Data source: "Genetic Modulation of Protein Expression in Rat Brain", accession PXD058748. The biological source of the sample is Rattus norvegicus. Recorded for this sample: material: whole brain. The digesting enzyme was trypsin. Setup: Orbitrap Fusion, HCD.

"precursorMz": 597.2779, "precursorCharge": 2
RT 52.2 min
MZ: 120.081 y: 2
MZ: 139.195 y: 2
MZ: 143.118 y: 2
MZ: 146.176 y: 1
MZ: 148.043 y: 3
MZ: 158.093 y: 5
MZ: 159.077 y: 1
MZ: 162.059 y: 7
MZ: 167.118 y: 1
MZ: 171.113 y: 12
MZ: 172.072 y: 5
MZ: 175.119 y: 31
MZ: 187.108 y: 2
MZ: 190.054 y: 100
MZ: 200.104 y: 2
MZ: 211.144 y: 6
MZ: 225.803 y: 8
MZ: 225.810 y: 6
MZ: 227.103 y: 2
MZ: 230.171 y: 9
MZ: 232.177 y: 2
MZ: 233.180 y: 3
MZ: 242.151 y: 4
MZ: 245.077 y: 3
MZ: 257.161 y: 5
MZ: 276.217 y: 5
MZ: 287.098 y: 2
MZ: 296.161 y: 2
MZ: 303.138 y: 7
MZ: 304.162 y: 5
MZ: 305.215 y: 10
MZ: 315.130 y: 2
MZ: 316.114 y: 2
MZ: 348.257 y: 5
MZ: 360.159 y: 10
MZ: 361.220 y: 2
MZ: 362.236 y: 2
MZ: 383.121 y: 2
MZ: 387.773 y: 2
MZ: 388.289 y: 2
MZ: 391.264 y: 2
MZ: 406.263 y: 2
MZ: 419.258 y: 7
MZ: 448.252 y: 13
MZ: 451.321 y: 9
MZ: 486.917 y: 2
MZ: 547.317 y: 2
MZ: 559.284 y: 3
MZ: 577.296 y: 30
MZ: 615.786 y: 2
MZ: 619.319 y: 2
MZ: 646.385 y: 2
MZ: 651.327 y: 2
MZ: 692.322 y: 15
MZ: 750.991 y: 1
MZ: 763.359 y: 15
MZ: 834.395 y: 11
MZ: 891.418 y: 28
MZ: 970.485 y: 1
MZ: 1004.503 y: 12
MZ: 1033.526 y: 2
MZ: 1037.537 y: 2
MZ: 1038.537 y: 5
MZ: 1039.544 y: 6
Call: (ac)-M(ox)LGAADESSVR
Match probability: 0.99
PTMs: acetylation on the N-terminus and oxidation on M1; Formula: C47H80N14O20S; Calculated monoisotopic mass: 1192.5394 Da; Mass error: +1.5 ppm; Intensity explained: 71%; Cleavages seen: 9 of 10
Annotated peaks:
143.118 → int. LG-CO
158.093 → y1-NH3
162.059 → a1
171.113 → int. LG
175.119 → y1
187.108 → int. SV
190.054 → b1
200.104 → int. GAA
242.151 → int. LGA
245.077 → int. DE
257.161 → y2-NH3
296.161 → b3-CH4SO
303.138 → b2
315.130 → int. GAAD
316.114 → int. ADE
360.159 → b3
361.220 → y3
448.252 → y4
559.284 → y5-H2O
577.296 → y5
692.322 → y6
763.359 → y7
834.395 → y8
891.418 → y9
1004.503 → y10